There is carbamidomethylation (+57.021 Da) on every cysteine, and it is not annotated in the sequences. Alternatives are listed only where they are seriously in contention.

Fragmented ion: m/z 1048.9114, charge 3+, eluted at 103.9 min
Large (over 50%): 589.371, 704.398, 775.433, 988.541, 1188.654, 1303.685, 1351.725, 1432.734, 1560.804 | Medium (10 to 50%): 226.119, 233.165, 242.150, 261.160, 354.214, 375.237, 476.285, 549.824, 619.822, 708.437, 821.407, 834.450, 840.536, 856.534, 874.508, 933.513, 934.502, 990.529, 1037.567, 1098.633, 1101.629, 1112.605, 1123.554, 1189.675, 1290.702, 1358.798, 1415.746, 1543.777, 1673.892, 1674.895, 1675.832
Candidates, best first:
1. FLPQKIIYLNQLLQEDSLNVADLTSLR	99%
Chemical formula: C143H234N36O43
Precursor mass error: -3.4 ppm
Share of listed intensity explained: 72%
Taxon: Homo sapiens
Residues whose order the peaks leave open: F1-L2, P3-I7, Y8-Q11, S25-R27
What each peak is:
375.237 → y3
476.285 → y4
589.371 → y5
704.398 → y6
775.433 → y7
874.508 → y8
988.541 → y9
1101.629 → y10
1188.654 → y11
1303.685 → y12
1432.734 → y13
1560.804 → y14
1673.892 → y15
261.160 → b2
840.536 → b7
1358.798 → b11
1543.777 → y14-NH3
233.165 → a2
226.119 → int PQ
242.150 → int QL
354.214 → int PQK
1674.895 → y15 iso1

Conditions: This one is from Homo sapiens. The protease used was trypsin. The experiment used HCD for fragmentation.